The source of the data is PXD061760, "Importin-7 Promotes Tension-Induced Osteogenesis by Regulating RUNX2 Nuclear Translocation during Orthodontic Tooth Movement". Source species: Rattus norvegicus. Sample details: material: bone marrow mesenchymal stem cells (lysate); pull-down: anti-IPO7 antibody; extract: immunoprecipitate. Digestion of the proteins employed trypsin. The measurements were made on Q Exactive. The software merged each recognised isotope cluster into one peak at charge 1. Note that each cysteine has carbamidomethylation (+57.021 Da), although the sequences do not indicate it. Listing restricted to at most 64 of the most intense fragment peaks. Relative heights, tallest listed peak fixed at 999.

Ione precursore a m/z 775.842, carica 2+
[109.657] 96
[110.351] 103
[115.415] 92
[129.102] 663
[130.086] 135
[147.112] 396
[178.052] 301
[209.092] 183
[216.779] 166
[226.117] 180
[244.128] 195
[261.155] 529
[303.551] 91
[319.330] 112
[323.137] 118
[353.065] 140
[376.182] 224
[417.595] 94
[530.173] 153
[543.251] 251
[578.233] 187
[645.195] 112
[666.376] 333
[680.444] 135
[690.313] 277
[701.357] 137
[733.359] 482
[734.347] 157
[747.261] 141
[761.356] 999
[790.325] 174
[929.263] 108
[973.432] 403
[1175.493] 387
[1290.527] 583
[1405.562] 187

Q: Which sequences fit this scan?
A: RQEEFAPDSDDNK (almost certain)

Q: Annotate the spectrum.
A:
| m/z | ion |
|---|---|
| 129.102 | y1-H2O+ |
| 130.086 | y1-NH3+ |
| 147.112 | y1+ |
| 244.128 | y2-NH3+ |
| 261.155 | y2+ |
| 376.182 | y3+ |
| 530.173 | int. PDSDD |
| 543.251 | b4+ |
| 578.233 | y5+ |
| 690.313 | b5+ |
| 733.359 | a6+ |
| 761.356 | b6+ |
| 790.325 | y7+ |
| 973.432 | b8+ |
| 1175.493 | b10+ |
| 1290.527 | b11+ |

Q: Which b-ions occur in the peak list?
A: b4, b5, b6, b8, b10 and b11.

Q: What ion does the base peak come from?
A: It is b6+ at m/z 761.356: the first 6 residues (RQEEFA), charge 1+.

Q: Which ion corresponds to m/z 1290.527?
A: mz=1290.527; ion=b11+; description=the first 11 residues (RQEEFAPDSDD), charge 1+